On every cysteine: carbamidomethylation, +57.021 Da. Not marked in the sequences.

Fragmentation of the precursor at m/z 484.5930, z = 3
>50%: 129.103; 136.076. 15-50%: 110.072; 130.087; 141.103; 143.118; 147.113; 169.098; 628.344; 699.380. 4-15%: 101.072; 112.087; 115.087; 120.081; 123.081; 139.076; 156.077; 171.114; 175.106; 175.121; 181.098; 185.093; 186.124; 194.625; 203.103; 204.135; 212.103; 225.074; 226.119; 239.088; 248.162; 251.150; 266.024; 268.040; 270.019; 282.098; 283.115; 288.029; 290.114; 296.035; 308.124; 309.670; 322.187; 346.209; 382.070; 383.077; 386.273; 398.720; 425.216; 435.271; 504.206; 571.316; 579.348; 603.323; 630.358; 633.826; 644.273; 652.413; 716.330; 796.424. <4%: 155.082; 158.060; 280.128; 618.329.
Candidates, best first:
#1 GKGSYLIDTEGRR [90%]
Elemental formula: C61H102N20O21; Mass error: +3.0 ppm; Share of listed intensity explained: 24%; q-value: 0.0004; Protein match: Adenosylmethionine-8-amino-7-oxononanoate aminotransferase (bioA, A0A0K2GFS8); Protein's organism: Nitrospira moscoviensis; Observed mass: 1450.757 Da; Order taken from the database: G1-K2, G3-D8, T9-E10, G11-R12
What each peak is:
175.121  y1+
194.625  y3++
618.329  y5+
309.670  y5++
633.826  y11++
186.124  b2+
716.330  y6-NH3+
169.098  b2-NH3+
226.119  b3-NH3+
290.114  int. GSY-H2O
308.124  int. GSY
112.087  immonium R-NH3
136.076  immonium Y

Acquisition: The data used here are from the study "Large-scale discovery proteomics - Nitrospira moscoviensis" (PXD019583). The analysed material came from Nitrospira moscoviensis. Sample details: strain: M-1; genome: NZ_CP011801.1; material: cells; medium: NOB mineral salts medium with nitrite; setting: membrane bioreactor, steady state; extract: membrane protein fraction (DDM solubilised). Peptides were produced with trypsin as the protease. Instrument | Q Exactive.